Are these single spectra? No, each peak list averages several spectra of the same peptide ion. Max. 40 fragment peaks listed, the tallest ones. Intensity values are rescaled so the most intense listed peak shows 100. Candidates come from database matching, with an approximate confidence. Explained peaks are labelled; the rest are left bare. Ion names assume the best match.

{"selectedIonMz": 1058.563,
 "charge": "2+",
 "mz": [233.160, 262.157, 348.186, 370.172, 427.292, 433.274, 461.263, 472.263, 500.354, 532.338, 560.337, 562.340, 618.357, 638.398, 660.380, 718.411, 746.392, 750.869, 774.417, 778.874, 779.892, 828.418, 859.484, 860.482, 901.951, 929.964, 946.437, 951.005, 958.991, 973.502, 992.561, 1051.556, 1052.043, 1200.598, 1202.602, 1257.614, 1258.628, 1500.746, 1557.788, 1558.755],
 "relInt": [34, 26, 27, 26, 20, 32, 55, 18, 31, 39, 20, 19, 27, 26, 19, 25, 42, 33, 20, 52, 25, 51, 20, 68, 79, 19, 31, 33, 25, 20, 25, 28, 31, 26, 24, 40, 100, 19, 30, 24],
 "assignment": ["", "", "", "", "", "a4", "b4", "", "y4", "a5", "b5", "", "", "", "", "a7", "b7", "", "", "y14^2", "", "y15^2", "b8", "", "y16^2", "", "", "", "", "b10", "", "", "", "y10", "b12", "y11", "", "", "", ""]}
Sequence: SLLFVGEIGGNDYNHLIVR, probability 0.99
Modifications: none
Molecular formula: C96H150N26O28
Monoisotopic mass: 2115.1113 Da
Intensity explained: 42%
Residues the ladder does not order: S1-L3, G6-E7, N11-D12, Y13-H15, L16-R19

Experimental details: The sample was prepared from Zea mays. Fragmentation method: CID.